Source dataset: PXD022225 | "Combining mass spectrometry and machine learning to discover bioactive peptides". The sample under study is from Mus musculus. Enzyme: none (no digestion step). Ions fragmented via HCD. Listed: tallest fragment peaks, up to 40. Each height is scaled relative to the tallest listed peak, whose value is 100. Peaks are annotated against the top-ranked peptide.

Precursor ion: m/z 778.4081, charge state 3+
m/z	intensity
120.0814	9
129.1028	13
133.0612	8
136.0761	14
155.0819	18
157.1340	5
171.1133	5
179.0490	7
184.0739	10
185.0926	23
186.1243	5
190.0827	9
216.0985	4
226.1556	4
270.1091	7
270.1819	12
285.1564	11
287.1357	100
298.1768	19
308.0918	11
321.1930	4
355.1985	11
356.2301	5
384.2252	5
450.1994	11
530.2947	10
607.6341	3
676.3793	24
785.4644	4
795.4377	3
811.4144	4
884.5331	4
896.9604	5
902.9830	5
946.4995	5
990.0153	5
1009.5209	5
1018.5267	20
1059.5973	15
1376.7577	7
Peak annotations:
- 530.2947: y5
- 785.4644: y7 +RV
- 884.5331: y8 +V
- 1376.7577: y12
- 795.4377: y14++ +NV
- 902.9830: y16++ +SQ
- 946.4995: y17++ +S
- 990.0153: y18++ +S
- 1018.5267: y19++ +G
- 185.0926: b2 +[Acetyl]-AA
- 298.1768: b3 +L
- 355.1985: b4 +G
- 287.1357: y3-H2O
- 1009.5209: y19-H2O++
- 270.1819: a3
- 171.1133: int(LG)
- 216.0985: int(SQ)
- 226.1556: int(PK)
- 136.0761: imm. Y
Possible sequences:
1. [Acetyl]-AALGSSSQNVTEYVVRVPKNTA [0.90]
Mass error: +0.1 ppm | Share of listed intensity explained: 58% | Backbone bonds with an ion: 10 of 21 | Species: Mus musculus | Precursor neutral mass: 2332.202 Da | Residues the ladder does not order: A1-A2, S7-Q8, N9-V10, T11-V14, R16-V17, P18-A22